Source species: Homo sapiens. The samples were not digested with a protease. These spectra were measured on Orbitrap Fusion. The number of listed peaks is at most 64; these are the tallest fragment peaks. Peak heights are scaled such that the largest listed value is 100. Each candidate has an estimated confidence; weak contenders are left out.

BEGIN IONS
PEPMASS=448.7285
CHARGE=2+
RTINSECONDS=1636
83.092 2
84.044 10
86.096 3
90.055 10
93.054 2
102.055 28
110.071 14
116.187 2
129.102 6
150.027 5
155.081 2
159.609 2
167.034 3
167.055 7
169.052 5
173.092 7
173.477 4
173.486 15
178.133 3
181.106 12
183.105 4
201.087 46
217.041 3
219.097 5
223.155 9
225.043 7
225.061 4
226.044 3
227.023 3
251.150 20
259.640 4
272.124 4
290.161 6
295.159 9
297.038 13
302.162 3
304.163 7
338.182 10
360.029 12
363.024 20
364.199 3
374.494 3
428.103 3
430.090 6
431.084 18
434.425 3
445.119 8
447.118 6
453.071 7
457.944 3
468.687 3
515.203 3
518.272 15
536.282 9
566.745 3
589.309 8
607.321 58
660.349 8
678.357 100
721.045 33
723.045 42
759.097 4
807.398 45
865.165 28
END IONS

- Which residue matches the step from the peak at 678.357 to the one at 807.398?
  Spacing 129.041 -> glutamate (E), residue mass 129.043.

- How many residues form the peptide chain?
  9 residues in total.

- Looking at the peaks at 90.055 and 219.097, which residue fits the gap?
  The peaks are 129.042 apart, matching glutamate (E) with residue mass 129.043.

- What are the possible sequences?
  HLSPTAAEA
Assignment confidence: 99%
Alternatives: none close

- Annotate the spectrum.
  90.055 is y1 | 219.097 is y2 | 251.150 is b2 | 338.182 is b3 | 536.282 is b5 | 607.321 is b6 | 304.163 is b6++ | 678.357 is b7 | 807.398 is b8 | 201.087 is y2-H2O | 272.124 is y3-H2O | 518.272 is b5-H2O | 259.640 is b5-H2O++ | 589.309 is b6-H2O | 295.159 is b6-H2O++ | 660.349 is b7-H2O | 223.155 is a2 | 155.081 is internal-TA-H2O | 173.092 is internal-TA | 84.044 is E-H2O immonium | 86.096 is L/I immonium | 102.055 is E immonium | 110.071 is H immonium

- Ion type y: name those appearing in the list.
  y1 and y2.

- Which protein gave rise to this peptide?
  Na(+)/H(+) exchange regulatory cofactor NHE-RF2 (NHERF2, Q15599), residues 301 to 309.

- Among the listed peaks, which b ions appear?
  b2, b3, b5, b6, b7 and b8.